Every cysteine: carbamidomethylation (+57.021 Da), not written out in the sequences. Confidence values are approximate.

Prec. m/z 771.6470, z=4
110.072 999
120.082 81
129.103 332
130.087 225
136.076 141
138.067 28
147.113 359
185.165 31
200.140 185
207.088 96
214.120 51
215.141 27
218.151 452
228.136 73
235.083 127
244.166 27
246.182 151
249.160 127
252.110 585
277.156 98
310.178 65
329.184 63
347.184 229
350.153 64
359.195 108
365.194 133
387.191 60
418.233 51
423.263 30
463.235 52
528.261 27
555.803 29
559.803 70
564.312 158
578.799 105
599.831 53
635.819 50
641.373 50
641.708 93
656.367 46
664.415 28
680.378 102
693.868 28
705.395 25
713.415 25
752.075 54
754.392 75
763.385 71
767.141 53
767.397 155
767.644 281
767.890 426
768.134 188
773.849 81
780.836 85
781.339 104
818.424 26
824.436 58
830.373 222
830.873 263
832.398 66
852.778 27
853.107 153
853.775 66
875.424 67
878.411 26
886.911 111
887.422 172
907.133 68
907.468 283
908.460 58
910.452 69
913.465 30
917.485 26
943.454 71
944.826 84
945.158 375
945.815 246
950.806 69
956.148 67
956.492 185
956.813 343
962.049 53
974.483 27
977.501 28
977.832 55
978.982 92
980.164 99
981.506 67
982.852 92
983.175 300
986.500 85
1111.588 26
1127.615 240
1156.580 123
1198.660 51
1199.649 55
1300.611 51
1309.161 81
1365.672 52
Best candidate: HNLYSSESEDRNAGVILAPLQRNTAEAK [0.99]
Modified residues: none
Molecular formula: C130H211N41O46
Calculated mass: 3082.5432 Da
Precursor error: +5.1 ppm
Explained intensity: 60%
Backbone bonds with an ion: 14 of 27
Taxon: Homo sapiens
Measured neutral mass: 3082.559 Da
Fragment assignments:
imm. H: 110.072
b2: 252.110
y2: 218.151
precursor-NH3(4+) M+2: 767.890
y1: 147.113
y1-H2O: 129.103
precursor-NH3(4+) M+1: 767.644
b15(2+) M+1: 830.873
y10: 1127.615
b3-H2O: 347.184
y1-NH3: 130.087
b15(2+): 830.373
precursor-NH3(4+) M+3: 768.134
y2-H2O: 200.140
y10(2+): 564.312
precursor-NH3(4+): 767.397
imm. Y: 136.076
b3: 365.194
LY-CO internal: 249.160
b2-NH3: 235.083
b16(2+): 886.911
b14(2+) M+1: 781.339
LY internal: 277.156
y18(3+) M+1: 641.708
y27(3+): 982.852
b18(2+): 978.982
b14(2+): 780.836
y26(3+): 944.826
NL internal: 228.136
b17(2+): 943.454
y25(3+): 907.133
b26(3+): 956.148
y3-H2O: 329.184
precursor-H2O(4+): 767.141
y11(2+): 599.831
y11: 1198.660
y4: 418.233
y18(3+): 641.373
y12(2+): 656.367
y10-NH3(2+): 555.803
b4: 528.261
y24(3+): 852.778
y8: 917.485
b16-NH3(2+): 878.411

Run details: Organism of origin: Homo sapiens. Experimental condition: method: Q Exactive, LC-MS/MS. Digestion of the proteins employed trypsin. The data were collected using HCD fragmentation.